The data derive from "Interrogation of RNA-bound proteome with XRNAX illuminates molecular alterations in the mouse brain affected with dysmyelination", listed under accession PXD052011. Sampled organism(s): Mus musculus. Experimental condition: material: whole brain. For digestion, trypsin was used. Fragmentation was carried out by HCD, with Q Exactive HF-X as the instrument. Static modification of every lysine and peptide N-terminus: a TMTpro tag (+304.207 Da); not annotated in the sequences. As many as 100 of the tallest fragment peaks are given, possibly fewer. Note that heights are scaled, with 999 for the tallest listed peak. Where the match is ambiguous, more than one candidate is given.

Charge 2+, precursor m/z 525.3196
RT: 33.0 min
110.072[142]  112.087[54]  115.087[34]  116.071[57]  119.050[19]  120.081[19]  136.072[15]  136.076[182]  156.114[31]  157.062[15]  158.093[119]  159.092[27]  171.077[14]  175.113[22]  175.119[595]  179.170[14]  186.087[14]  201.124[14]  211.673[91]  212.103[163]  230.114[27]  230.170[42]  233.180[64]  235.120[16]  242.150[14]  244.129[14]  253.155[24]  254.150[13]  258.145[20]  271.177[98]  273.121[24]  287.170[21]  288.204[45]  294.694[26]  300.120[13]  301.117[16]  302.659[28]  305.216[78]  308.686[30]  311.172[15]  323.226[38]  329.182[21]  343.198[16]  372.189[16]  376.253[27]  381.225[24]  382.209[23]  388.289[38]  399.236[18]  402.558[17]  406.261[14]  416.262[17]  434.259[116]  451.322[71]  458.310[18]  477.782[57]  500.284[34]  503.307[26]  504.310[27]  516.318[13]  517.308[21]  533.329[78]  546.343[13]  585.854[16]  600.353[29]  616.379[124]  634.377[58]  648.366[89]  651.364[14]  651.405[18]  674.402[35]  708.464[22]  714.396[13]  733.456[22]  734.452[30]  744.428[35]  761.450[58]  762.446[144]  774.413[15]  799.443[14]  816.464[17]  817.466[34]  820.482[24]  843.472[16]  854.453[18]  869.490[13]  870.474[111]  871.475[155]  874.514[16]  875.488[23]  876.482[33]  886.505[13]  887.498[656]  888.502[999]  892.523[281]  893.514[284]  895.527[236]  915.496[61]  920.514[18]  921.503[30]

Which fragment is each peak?
175.119 (y1 +R), 288.204 (y2 +L), 416.262 (y4 +GA), 517.308 (y5 +T), 616.379 (y6 +V), 434.259 (b1 +E), 533.329 (b2 +V), 634.377 (b3 +T), 158.093 (y1-NH3), 271.177 (y2-NH3), 399.236 (y4-NH3), 500.284 (y5-NH3), 744.428 (b5-H2O), 406.261 (a1), 516.318 (precursor-H2O(2+)), 212.103 (int(TGA-H2O)), 230.114 (int(TGA)), 242.150 (int(GAL)), 258.145 (int(VTG)), 329.182 (int(VTGA)), 343.198 (int(TGAL)), 112.087 (R-NH3 immonium), 305.216 (cleaved tag)

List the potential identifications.
1) EVTGALR (95%)